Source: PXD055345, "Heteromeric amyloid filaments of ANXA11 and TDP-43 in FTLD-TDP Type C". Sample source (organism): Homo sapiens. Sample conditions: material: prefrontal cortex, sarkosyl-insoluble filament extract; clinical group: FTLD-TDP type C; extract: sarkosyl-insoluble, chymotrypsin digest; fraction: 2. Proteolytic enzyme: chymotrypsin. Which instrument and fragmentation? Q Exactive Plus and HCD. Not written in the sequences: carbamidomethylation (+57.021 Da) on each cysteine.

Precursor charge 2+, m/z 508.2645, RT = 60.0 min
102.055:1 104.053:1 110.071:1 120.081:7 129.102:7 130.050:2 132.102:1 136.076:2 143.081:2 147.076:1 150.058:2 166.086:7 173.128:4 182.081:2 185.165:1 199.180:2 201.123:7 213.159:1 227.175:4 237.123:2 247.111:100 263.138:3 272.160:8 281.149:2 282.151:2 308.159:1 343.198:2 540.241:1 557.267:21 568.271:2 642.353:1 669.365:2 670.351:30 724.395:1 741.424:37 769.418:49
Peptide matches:
1) RTSPDLVPM (99%)
PTMs: none
Monoisotopic mass: 1014.5168 Da
Bond coverage: 4 of 8
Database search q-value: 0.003
From protein: AP-2 complex subunit alpha-2 (AP2A2, O94973)
Observed mass: 1014.514 Da
Residues whose order the peaks leave open: R1-D5
Fragment matches: 104.053 imm(M) | 150.058 y1+ | 185.165 internal LV-CO | 213.159 internal LV | 247.111 y2+ | 540.241 b5-NH3+ | 557.267 b5+ | 642.353 a6+ | 670.351 b6+ | 741.424 a7+ | 769.418 b7+